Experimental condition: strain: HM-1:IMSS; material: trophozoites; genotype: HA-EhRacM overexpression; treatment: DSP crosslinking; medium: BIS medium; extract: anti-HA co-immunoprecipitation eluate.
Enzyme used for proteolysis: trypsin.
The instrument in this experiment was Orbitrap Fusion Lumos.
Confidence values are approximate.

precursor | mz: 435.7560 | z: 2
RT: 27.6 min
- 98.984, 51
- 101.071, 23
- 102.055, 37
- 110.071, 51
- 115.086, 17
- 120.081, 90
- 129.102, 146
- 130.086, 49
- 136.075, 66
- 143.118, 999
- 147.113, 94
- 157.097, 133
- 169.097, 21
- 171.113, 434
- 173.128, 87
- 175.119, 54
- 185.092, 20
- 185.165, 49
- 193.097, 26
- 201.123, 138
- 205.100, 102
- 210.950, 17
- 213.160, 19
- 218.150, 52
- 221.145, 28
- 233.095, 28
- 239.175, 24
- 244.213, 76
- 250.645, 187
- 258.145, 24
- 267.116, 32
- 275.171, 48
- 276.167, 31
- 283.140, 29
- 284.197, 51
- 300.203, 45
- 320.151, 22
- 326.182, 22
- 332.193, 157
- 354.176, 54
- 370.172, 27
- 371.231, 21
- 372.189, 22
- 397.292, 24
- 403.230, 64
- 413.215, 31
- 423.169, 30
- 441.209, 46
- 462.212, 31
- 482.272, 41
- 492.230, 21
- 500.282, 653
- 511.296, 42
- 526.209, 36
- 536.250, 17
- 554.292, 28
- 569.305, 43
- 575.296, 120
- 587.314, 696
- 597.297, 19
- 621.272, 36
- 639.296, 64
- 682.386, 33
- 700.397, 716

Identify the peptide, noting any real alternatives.
AVISPAGGAK
Confidence: 99%

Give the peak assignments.
143.12 (a2), 700.40 (y8), 587.31 (y7), 500.28 (y6), 171.11 (b2), 250.65 (y6++), 332.19 (y4), 129.10 (y1-H2O), 201.12 (y2-NH3), 157.10 (int SP-CO), 147.11 (y1), 403.23 (y5), 354.18 (int PAGGA), 218.15 (y2), 284.20 (b3), 185.17 (int VI-CO), 130.09 (y1-NH3), 275.17 (y3), 569.31 (y7-H2O), 682.39 (y8-H2O), 283.14 (int PAGG), 258.15 (y3-NH3), 371.23 (b4), 169.10 (int PA), 185.09 (int SP), 213.16 (int VI)

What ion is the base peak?
Ion: a2. m/z: 143.118. Corresponds to the first 2 residues (AV), charge 1+, minus CO.